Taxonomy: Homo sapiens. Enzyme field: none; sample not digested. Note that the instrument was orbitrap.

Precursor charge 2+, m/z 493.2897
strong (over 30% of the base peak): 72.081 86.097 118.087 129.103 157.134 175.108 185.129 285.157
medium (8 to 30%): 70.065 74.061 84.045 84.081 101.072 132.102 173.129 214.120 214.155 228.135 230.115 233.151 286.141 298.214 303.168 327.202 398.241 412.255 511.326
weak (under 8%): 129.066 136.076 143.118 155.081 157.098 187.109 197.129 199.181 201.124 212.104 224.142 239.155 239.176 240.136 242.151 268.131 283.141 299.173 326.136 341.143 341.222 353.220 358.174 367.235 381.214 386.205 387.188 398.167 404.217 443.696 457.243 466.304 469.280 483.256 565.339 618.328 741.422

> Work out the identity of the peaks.
72.081,immonium V
74.061,immonium T
84.045,immonium Q-17
86.097,immonium L/I
101.072,immonium Q
118.087,y1
157.098,y2-18
157.134,a2
175.108,y2
185.129,b2
212.104,int(TQ-18)
214.120,int(NV)
228.135,int(LN)
230.115,int(TQ)
285.157,y3-18
286.141,y3-17
298.214,b3
303.168,y3
327.202,int(LNV)
341.222,int(LLN)
358.174,int(ATQG)
386.205,y4-18
387.188,y4-17
398.241,int(LNVA)
404.217,y4
412.255,b4
457.243,y5-18
511.326,b5
565.339,b6-17

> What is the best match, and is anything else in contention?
{"ALLNVATQGV": 0.99}

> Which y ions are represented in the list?
y1, y2, y3 and y4.

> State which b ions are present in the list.
b2, b3, b4 and b5.

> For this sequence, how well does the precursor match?
The calculated m/z comes out at 493.2875, for an error of +4.5 ppm.

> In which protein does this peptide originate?
WD repeat-containing protein 26 (WDR26, Q9H7D7), residues 541 to 550.